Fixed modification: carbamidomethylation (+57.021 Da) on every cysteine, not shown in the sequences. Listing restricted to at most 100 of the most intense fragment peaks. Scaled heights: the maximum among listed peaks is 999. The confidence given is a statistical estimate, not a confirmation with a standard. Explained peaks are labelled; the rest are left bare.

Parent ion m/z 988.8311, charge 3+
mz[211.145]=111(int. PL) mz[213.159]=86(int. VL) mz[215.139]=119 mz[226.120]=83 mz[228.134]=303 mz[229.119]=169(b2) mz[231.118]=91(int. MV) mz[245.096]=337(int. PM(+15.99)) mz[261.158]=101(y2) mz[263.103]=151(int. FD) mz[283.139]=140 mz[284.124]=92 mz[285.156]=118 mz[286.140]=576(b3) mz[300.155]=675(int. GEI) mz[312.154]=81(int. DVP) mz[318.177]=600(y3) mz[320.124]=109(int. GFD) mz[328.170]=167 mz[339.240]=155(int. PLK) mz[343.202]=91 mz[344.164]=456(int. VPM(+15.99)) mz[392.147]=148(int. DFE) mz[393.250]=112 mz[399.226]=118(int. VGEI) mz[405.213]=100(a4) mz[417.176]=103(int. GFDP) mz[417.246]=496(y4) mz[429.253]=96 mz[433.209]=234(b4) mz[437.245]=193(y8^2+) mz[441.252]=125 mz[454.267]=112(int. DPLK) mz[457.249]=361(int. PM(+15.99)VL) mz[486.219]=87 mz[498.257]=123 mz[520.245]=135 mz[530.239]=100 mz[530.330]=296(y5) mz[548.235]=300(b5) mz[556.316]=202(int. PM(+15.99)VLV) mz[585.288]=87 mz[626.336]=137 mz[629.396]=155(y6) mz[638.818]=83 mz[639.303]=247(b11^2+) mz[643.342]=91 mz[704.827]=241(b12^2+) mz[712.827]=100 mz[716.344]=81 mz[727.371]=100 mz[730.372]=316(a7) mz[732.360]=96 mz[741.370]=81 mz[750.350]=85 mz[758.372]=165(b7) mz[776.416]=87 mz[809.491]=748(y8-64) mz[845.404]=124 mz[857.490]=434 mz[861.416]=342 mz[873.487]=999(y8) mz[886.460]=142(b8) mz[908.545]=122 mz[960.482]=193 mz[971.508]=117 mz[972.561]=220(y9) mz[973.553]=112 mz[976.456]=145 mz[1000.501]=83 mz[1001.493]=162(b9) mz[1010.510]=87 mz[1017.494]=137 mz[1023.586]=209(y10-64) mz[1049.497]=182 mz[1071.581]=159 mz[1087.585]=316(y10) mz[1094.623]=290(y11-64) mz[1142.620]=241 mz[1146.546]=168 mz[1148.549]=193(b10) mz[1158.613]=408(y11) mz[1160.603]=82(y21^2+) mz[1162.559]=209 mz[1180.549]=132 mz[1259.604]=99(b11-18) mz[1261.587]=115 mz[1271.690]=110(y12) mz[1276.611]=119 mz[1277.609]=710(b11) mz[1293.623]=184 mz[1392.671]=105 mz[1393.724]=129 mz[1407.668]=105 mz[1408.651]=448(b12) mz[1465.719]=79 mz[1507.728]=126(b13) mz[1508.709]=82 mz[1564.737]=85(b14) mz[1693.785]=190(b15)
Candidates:
#1 N(+0.98)LGFDPLKDFEMVGEIADVPM(+15.99)VLVGNK	0.95
Mass error: +1.8 ppm | Protein match: Extra-cytoplasmic Solute Receptor (bug, Q1LS60) | Protein positions: 108-134 | Taxon: Cupriavidus metallidurans | Order taken from the database: N1-L2, P20-M21, N26-K27

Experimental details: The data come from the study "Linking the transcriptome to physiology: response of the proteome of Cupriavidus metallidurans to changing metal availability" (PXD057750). The sample was sourced from Cupriavidus metallidurans CH34. Sample details: medium: Tris-buffered mineral salt medium with sodium gluconate. The peptides result from digestion with trypsin. Run on Orbitrap Exploris 480, fragmented with HCD.